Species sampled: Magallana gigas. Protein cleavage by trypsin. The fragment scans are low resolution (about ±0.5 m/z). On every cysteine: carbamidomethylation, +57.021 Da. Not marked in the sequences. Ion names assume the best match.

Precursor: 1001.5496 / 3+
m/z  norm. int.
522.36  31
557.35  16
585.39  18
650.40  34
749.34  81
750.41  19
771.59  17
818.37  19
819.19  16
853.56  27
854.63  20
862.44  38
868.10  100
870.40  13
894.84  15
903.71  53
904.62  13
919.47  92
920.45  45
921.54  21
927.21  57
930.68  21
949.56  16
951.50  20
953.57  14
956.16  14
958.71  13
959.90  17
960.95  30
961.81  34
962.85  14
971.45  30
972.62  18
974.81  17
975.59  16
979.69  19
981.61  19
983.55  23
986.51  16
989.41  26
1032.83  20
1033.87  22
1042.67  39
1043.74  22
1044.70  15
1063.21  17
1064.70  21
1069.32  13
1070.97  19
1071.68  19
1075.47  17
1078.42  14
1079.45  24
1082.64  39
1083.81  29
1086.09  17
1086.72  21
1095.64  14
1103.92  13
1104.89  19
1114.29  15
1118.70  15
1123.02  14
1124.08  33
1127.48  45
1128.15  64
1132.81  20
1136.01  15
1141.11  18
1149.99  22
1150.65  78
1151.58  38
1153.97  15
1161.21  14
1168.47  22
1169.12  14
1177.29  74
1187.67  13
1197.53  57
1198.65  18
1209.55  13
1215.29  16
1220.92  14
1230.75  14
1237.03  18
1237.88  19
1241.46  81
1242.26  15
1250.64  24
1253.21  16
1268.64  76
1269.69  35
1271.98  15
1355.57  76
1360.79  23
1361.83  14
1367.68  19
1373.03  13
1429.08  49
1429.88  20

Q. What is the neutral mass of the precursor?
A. The expression (m/z − 1.00728) × 3 evaluates to 3001.627 Da.

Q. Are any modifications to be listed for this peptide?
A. None.

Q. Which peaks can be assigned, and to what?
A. 522.36 y4, 650.40 y5 +Q, 749.34 y6 +V, 862.44 y7 +I, 919.47 y8 +G, 1082.64 y9 +Y, 1197.53 y10 +D, 1268.64 y11 +A, 1367.68 y12 +V, 927.21 y16^2+, 1075.47 y19^2+ +PEA, 853.56 b8, 1079.45 b10 +PE, 1150.65 b11 +A, 1360.79 b13 +PI, 818.37 b15^2+ +FQ, 868.10 b16^2+ +V, 903.71 b17^2+ +A, 960.95 b18^2+ +D, 1042.67 b19^2+ +Y, 1070.97 b20^2+ +G, 1127.48 b21^2+ +I, 1177.29 b22^2+ +V, 1241.46 b23^2+ +Q, 1355.57 b25^2+ +DL, 1429.08 b26^2+ +F, 1250.64 y11-18, 750.41 y6 M+1, 920.45 y8 M+1, 1083.81 y9 M+1, 1151.58 b11 M+1, 1198.65 y10 M+1, 1269.69 y11 M+1, 1361.83 b13 M+1

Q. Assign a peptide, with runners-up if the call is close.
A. VIVAINKDPEAPIFQVADYGIVQDLFK
P(correct): 0.99